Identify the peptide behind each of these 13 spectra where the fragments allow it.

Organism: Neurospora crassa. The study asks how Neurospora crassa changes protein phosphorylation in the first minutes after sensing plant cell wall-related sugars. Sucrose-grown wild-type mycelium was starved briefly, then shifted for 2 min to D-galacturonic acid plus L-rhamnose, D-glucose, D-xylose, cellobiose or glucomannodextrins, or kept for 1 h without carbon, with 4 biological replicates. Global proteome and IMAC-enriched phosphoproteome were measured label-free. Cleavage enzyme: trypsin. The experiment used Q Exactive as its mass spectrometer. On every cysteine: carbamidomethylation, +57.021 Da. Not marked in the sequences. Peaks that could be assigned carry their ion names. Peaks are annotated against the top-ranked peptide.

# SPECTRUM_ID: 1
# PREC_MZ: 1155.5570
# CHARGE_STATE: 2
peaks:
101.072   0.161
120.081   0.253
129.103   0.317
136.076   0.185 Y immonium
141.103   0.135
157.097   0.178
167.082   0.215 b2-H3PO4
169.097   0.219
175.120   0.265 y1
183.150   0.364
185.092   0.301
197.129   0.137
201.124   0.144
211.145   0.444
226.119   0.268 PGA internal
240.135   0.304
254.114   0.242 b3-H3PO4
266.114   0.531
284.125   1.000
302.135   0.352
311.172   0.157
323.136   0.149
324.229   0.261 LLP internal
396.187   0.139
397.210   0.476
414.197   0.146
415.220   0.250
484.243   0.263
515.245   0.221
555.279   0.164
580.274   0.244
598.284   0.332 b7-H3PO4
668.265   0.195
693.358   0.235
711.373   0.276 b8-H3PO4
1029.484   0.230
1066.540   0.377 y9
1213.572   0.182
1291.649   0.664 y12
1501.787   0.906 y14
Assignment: S[Phospho]PSSSGLLPLPGAPSSSWALYR [75%] or SPS[Phospho]SSGLLPLPGAPSSSWALYR [5%] or something else [20%]
The doubt is over which residue is modified.
Precursor neutral mass: 2309.099 Da

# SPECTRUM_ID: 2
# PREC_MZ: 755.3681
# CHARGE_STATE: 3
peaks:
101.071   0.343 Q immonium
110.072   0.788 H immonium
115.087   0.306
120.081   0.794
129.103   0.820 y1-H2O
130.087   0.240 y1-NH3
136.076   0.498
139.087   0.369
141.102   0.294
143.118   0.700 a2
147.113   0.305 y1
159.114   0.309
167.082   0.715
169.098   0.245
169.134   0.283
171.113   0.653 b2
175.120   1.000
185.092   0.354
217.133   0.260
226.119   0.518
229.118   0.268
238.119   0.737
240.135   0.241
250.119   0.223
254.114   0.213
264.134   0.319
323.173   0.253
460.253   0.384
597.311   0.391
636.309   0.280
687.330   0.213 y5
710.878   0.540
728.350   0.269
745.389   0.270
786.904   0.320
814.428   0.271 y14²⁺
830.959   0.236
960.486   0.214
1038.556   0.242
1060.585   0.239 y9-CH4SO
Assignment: VATTS[Phospho]PPPHATPVLQHQQM[Oxidation]K [35%] or VATT[Phospho]SPPPHATPVLQHQQM[Oxidation]K [15%] or VAT[Phospho]TSPPPHATPVLQHQQM[Oxidation]K [10%] or something else [40%]
The doubt is over which residue is modified.
Precursor neutral mass: 2263.082 Da

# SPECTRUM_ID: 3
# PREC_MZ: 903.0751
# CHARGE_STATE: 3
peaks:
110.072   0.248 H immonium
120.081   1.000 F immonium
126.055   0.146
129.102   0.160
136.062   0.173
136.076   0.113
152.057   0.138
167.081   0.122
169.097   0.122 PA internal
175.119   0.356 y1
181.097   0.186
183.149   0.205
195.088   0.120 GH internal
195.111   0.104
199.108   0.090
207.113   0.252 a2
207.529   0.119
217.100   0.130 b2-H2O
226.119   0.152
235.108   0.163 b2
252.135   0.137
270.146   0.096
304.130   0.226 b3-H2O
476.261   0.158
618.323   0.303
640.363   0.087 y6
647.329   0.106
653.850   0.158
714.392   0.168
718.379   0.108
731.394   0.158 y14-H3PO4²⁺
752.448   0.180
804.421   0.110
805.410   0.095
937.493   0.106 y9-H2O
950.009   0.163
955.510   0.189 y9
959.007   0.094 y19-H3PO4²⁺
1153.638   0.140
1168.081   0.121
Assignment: FSSFGS[Phospho]PGTLSPRPSS[Phospho]PAFLAGHSR [50%] or FSS[Phospho]FGSPGTLSPRPSS[Phospho]PAFLAGHSR [20%] or FSSFGS[Phospho]PGTLSPRPS[Phospho]SPAFLAGHSR [5%] or something else [25%]
The doubt is over which residue is modified.
Precursor neutral mass: 2706.203 Da

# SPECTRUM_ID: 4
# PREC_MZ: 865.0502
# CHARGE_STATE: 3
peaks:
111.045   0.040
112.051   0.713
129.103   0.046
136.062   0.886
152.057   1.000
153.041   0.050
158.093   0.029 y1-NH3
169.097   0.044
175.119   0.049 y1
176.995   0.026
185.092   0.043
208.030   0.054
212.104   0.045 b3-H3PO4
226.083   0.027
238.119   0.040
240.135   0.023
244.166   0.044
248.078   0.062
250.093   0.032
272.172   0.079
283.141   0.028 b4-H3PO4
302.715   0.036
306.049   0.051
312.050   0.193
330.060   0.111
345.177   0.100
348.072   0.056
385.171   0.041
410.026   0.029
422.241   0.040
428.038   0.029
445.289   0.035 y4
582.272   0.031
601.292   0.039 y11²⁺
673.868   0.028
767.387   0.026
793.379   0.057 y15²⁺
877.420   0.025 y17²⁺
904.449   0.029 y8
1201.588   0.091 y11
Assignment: AAS[Phospho]ASETAAPAPSEAPAEQESDKAAR [35%] or AASAS[Phospho]ETAAPAPSEAPAEQESDKAAR [30%] or AASASET[Phospho]AAPAPSEAPAEQESDKAAR [20%]
The doubt is over which residue is modified.
Precursor neutral mass: 2592.129 Da

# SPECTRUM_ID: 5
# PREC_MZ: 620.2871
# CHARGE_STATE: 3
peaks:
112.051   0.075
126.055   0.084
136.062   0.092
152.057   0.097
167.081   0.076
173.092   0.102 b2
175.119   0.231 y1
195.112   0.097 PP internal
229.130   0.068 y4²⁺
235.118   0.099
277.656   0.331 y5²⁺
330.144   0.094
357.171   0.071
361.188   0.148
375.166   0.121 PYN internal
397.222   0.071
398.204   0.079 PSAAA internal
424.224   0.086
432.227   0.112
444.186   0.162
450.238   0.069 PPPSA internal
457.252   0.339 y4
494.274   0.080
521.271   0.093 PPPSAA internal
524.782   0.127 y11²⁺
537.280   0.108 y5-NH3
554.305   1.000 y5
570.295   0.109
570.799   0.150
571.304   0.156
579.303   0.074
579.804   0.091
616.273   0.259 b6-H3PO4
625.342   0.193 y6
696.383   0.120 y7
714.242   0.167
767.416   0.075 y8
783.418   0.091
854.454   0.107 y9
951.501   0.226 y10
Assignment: TAS[Phospho]PYNPPPSAAAPPANR [95%]
Cleavages seen: 10 of 17 | Precursor neutral mass: 1857.839 Da

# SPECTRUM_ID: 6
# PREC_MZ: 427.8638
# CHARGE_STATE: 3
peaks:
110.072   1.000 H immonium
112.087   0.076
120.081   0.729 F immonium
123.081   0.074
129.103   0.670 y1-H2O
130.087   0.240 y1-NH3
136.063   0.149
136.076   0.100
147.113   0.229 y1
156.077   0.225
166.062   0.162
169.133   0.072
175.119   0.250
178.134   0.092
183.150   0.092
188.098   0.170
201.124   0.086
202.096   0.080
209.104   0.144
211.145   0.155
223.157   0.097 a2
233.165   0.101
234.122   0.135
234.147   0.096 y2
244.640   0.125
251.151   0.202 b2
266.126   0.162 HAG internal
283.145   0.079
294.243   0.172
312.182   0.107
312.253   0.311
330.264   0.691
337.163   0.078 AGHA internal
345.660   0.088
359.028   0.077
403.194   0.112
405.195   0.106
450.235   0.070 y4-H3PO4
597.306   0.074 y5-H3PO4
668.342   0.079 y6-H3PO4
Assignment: LHAGHAFS[Phospho]FSK [90%] or LHAGHAFSFS[Phospho]K [10%]
The doubt is over which residue is modified.
Cleavages seen: 3 of 10 | Precursor neutral mass: 1280.570 Da

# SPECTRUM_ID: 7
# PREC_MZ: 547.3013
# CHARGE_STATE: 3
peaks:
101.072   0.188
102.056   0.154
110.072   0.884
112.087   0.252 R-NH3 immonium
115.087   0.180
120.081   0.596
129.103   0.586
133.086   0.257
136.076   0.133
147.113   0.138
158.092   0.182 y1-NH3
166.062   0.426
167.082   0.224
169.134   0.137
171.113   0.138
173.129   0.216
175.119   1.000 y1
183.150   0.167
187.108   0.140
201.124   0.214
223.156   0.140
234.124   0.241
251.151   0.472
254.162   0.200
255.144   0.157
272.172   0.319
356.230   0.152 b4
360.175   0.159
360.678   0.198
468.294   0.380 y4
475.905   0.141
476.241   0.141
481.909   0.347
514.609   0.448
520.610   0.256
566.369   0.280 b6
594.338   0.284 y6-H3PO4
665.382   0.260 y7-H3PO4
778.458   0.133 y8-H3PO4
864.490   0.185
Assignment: KGGIPLPTIAGS[Phospho]PPVR [90%]
Cleavages seen: 4 of 15 | Precursor neutral mass: 1638.882 Da

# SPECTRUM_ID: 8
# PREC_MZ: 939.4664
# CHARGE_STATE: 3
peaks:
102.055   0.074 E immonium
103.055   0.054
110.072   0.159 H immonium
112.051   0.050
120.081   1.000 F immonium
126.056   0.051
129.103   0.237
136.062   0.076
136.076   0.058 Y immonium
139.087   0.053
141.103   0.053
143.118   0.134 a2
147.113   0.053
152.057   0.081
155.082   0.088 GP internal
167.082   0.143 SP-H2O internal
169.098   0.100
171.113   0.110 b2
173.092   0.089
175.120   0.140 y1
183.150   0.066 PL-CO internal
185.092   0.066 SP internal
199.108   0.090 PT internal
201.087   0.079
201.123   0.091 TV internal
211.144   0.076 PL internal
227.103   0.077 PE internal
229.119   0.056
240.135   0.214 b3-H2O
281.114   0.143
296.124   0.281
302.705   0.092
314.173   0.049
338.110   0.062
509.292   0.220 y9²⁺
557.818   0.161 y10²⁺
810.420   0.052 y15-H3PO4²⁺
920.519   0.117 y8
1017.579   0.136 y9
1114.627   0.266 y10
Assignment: AVSPEPLLYEHGPMT[Phospho]PPPTTVSFIR [55%] or AVS[Phospho]PEPLLYEHGPMTPPPTTVSFIR [30%]
The doubt is over which residue is modified.
Precursor neutral mass: 2815.377 Da

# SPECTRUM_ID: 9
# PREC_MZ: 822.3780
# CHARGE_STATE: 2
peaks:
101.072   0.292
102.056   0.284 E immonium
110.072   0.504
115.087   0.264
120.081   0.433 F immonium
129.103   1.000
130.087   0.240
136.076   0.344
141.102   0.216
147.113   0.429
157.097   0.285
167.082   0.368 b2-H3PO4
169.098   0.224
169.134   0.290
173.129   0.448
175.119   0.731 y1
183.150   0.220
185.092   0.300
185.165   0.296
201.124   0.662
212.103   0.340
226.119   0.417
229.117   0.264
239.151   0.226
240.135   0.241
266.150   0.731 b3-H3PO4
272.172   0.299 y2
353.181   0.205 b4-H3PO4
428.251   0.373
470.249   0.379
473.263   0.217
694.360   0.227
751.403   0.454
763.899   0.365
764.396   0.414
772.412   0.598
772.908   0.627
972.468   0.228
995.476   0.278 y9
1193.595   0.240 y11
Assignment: S[Phospho]PVSPTAGEFTFAPR [65%] or SPVS[Phospho]PTAGEFTFAPR [20%]
The doubt is over which residue is modified.
Precursor neutral mass: 1642.741 Da

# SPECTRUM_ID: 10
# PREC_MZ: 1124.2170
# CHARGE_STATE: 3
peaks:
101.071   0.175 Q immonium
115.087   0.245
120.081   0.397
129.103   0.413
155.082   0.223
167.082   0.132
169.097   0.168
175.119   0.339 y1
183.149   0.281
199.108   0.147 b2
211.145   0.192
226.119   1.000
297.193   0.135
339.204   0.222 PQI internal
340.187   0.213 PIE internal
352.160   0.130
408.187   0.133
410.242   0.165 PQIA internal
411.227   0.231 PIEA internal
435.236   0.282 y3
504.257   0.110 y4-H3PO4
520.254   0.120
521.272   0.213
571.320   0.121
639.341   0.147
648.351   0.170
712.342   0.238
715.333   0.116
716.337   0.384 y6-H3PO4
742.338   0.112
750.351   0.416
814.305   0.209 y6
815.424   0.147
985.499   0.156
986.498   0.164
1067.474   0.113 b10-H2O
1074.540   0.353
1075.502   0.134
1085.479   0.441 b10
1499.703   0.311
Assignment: TPSPTEESQQPQIAIVPIEAVEIVPDS[Phospho]PYR [60%] or something else [40%]
Precursor neutral mass: 3369.629 Da

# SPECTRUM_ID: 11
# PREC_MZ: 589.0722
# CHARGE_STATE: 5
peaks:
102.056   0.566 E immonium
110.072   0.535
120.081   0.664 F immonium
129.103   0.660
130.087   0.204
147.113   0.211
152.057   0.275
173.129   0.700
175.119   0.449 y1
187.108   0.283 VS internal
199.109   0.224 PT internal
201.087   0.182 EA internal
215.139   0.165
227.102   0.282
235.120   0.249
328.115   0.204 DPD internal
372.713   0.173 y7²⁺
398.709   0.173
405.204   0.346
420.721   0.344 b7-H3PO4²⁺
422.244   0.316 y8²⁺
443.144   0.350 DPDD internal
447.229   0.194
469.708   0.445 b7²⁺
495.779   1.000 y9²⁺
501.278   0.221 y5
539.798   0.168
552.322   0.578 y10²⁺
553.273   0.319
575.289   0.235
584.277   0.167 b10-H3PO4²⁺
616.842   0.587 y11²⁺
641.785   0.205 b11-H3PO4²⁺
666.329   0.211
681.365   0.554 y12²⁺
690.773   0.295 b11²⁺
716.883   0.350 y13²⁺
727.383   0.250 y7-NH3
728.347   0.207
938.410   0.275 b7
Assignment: RRTS[Phospho]IEDPDDDEAEEIFVSRPTGAR [65%] or RRT[Phospho]SIEDPDDDEAEEIFVSRPTGAR [35%]
The doubt is over which residue is modified.
Precursor neutral mass: 2940.325 Da

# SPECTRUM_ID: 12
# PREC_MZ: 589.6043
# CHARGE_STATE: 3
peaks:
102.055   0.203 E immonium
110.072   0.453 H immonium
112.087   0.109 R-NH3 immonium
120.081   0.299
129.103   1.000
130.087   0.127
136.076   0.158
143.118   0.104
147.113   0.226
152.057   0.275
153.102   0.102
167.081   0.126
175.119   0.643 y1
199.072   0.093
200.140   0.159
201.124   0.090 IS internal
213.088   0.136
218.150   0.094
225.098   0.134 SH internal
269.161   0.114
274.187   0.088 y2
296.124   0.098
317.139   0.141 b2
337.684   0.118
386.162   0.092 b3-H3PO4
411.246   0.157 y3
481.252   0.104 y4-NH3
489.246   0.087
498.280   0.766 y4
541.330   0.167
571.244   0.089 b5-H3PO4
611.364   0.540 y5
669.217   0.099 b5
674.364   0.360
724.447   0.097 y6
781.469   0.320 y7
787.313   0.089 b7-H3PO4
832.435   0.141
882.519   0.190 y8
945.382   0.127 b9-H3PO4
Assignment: RCS[Phospho]GQSETGLISHVR [98%]
Cleavages seen: 10 of 14 | Precursor neutral mass: 1765.791 Da

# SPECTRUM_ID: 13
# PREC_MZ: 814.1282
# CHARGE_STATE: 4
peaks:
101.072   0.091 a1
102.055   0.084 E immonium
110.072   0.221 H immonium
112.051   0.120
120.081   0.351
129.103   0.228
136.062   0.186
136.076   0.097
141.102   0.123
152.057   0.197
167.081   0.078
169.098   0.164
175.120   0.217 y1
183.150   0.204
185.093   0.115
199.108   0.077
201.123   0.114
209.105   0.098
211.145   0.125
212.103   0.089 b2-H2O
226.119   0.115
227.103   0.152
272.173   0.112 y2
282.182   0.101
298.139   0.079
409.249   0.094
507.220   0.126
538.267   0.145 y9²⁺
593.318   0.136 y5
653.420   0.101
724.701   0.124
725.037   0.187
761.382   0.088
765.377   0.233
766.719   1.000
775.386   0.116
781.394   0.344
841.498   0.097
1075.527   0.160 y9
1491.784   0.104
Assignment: QTTSTSDENAKLDS[Phospho]PEIPIAPQQEPHSPR [35%] or QTTSTS[Phospho]DENAKLDSPEIPIAPQQEPHSPR [5%] or QTTS[Phospho]TSDENAKLDSPEIPIAPQQEPHSPR [5%] or QT[Phospho]TSTSDENAKLDSPEIPIAPQQEPHSPR [5%] or something else [50%]
The doubt is over which residue is modified.
Precursor neutral mass: 3252.484 Da